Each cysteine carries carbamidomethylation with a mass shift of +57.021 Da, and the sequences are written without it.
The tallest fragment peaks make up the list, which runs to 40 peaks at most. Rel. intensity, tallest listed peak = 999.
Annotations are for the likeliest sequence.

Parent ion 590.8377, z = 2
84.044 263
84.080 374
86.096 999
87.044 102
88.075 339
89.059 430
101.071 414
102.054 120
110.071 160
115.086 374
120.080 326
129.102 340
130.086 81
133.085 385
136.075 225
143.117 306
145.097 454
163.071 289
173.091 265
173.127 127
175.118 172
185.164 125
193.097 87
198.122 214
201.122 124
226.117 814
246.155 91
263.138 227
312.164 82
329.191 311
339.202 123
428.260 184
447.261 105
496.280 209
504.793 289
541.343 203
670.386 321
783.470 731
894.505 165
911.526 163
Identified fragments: 86.096 = Imm-L/I, 226.117 = int. PQ, 783.470 = y7, 145.097 = a2, 101.071 = Imm-Q, 670.386 = y6, 329.191 = y3, 504.793 = y9++, 173.091 = b2, 84.044 = Imm-E-H2O, 198.122 = int. PQ-CO, 496.280 = y9-NH3++, 541.343 = y5, 428.260 = y4, 175.118 = y1, 894.505 = y8-NH3, 911.526 = y8, 339.202 = int. PQI, 102.054 = Imm-E, 447.261 = y8-H2O++, 312.164 = y3-NH3
Assignment: TAPQIELVGPR (50%) or TAPQLELVGPR (50%)
Leucine and isoleucine cannot be told apart here.
Observed mass: 1179.661 Da

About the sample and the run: Proteins were digested with trypsin. Precursors were fragmented using HCD.